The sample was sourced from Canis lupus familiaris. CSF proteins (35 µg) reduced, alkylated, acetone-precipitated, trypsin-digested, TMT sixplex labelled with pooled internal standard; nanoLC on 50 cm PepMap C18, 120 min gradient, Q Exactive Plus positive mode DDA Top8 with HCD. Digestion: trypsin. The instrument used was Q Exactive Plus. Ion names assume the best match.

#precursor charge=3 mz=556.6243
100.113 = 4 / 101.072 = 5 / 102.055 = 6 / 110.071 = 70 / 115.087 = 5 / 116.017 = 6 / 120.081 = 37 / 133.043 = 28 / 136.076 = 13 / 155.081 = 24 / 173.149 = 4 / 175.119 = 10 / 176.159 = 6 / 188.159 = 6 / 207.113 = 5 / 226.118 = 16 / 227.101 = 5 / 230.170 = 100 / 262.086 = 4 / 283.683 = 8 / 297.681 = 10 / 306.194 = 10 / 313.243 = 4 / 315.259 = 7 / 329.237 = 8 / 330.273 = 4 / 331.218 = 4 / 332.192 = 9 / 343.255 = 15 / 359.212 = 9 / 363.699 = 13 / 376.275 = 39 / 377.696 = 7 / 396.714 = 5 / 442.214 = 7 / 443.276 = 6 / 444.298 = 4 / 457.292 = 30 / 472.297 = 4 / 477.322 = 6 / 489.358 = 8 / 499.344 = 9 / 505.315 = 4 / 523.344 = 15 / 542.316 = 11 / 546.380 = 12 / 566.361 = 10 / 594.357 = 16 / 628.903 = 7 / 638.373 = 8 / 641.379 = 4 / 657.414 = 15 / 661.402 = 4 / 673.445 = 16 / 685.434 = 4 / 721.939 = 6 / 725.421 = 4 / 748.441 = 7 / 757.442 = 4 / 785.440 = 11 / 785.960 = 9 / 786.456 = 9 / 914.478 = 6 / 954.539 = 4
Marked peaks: 523.344 y2 +K(+229.16)F; 638.373 y3 +D; 785.440 y4 +F; 914.478 y5 +E; 343.255 b1 +(+229.16)-I; 457.292 b2 +N; 594.357 b3 +H; 297.681 b3^2; 377.696 b4^2 +C(+57.02); 442.214 b5^2 +E; 315.259 a1; 566.361 a3; 102.055 Imm-E; 110.071 Imm-H; 120.081 Imm-F; 133.043 Imm-C(cam); 230.170 tag ion
Rank 1: (+229.16)-INHC(+57.02)EFDK(+229.16)F [near certain]
Modified residues: a TMT 6/10/11-plex tag on the N-terminus, carbamidomethylation on C4 and a TMT 6/10/11-plex tag on K8; Elemental formula: C70[13C]8H116N16[15N]2O20S; Bond coverage: 7 of 8; Neutral mass: 1666.851 Da; Termini: one end was not made by the enzyme; Order not fixed by the main ion series: K8-F9